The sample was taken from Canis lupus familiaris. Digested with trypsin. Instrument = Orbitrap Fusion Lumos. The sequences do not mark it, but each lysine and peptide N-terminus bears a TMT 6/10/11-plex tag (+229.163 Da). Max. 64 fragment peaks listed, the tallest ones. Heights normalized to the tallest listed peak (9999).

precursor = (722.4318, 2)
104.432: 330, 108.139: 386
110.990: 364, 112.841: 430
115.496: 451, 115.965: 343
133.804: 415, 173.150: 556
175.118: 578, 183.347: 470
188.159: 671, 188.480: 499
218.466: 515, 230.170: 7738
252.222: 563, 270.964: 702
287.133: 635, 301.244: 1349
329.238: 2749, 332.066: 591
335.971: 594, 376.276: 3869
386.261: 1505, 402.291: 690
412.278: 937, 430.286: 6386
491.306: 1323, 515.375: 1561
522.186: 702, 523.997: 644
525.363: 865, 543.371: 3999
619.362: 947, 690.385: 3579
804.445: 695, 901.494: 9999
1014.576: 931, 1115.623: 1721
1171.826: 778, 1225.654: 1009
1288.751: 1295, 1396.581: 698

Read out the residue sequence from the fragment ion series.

The precursor has m/z 722.4318 and charge 2+, which gives a neutral mass of 1442.849 Da.

y series, C-terminal residue first, counted from water plus a proton (19.018):
y1 376.276: +357.258 = K(+229.16)
y2 491.306: +115.030 = D
y3 619.362: +128.056 = Q
y5 804.445: +185.083 = a mass that would fit A + N, or G + Q
y6 901.494: +97.049 = P
y7 1014.576: +113.082 = L/I
y8 1115.623: +101.047 = T
End of the y ladder to MH+: 328.23 = V with the terminal +229.16

We read the b series from the N-terminus, starting from a proton (1.007):
b1 329.238: +328.231 = V with the terminal +229.16
b2 430.286: +101.048 = T
b3 543.371: +113.085 = L/I

That gives VTLP(185.083 Da)QDK; these steps do not settle the rest. L = Leu or Ile.

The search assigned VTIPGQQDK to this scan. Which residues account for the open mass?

GQ accounts for the 185.083 gap (calc. 185.080).
Peptide mass: 1442.850 Da (calculated).

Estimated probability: 99%
Matched peaks: 230.170: cleaved tag; 301.244: a1; 329.238: b1; 376.276: y1; 402.291: a2; 412.278: b2-H2O; 430.286: b2; 491.306: y2; 515.375: a3; 525.363: b3-H2O; 543.371: b3; 619.362: y3; 804.445: y5; 901.494: y6; 1014.576: y7; 1115.623: y8